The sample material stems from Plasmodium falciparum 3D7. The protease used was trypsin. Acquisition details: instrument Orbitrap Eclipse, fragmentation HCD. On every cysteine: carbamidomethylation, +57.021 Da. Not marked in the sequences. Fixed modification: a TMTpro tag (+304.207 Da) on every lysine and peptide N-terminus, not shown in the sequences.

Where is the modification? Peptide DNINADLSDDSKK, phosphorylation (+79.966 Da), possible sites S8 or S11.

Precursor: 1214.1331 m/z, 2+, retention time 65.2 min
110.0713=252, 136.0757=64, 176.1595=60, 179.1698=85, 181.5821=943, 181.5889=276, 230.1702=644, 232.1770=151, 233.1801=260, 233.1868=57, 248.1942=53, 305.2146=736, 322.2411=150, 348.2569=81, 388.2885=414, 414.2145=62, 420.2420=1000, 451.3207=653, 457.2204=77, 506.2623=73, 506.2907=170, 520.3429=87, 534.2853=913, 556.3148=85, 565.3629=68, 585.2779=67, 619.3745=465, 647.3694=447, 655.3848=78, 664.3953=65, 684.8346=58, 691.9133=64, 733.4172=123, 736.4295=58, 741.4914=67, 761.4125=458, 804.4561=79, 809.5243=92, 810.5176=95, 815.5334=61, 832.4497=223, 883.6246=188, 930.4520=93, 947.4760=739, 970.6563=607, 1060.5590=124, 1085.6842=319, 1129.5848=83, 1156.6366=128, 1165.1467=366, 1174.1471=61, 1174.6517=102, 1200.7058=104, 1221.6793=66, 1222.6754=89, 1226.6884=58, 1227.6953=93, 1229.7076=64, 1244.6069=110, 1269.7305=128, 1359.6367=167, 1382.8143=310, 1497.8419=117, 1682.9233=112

y_3 at 970.6563, y_4 at 1085.6842 and y_5 at 1200.7058 can be explained by S8 but not by S11. The residue carrying it is S8: DNINADLS(+79.97)DDSKK.

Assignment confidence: 99%
Fragment ions: 305.2146 intact tag, 420.2420 b_1, 451.3207 y_1, 506.2907 a_2, 520.3429 int(SK), 534.2853 b_2, 619.3745 a_3, 647.3694 b_3, 691.9133 y_7-H3PO4++, 733.4172 a_4, 761.4125 b_4, 804.4561 a_5, 832.4497 b_5, 883.6246 y_2, 930.4520 b_6-NH3, 947.4760 b_6, 970.6563 y_3, 1060.5590 b_7, 1085.6842 y_4, 1129.5848 b_8-H3PO4, 1165.1467 p-H3PO4++, 1200.7058 y_5, 1244.6069 b_9-H3PO4, 1269.7305 y_6-H3PO4, 1359.6367 b_10-H3PO4, 1382.8143 y_7-H3PO4, 1497.8419 y_8-H3PO4, 1682.9233 y_10-H3PO4